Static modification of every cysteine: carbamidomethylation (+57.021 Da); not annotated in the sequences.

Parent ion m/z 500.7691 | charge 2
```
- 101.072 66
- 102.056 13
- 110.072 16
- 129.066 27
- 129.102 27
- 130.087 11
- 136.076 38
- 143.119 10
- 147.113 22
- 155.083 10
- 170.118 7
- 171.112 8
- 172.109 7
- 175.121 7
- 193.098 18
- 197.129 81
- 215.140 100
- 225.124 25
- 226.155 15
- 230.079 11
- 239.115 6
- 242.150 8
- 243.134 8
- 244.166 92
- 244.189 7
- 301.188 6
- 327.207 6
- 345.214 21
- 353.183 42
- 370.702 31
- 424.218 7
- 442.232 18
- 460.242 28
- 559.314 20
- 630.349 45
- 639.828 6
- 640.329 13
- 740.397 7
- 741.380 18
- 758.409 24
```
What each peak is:
101.072  imm Q
102.056  a1
129.102  y1-H2O
130.087  y1-NH3
143.119  AV-CO internal
147.113  y1
171.112  AV internal
215.140  a2
225.124  b2-H2O
226.155  y2-H2O
242.150  IQ internal
243.134  b2
244.166  y2
327.207  y3-H2O
345.214  y3
353.183  b3-H2O
370.702  y7-H2O 2+
424.218  b4-H2O
442.232  b4
460.242  y4
559.314  y5
630.349  y6
740.397  y7-H2O
741.380  y7-NH3
758.409  y7
Sequence: EIQAVDTPK
Certainty: secure, 99%
Mods: none
Formula: C43H73N11O16
Theoretical neutral mass: 999.5237 Da
Precursor mass error: -0.0 ppm
Backbone bonds with an ion: 7 of 8
Residues whose order the peaks leave open: E1-I2

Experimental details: Protease: trypsin. The measurements used Q Exactive HF as the mass spectrometer and HCD for fragmentation.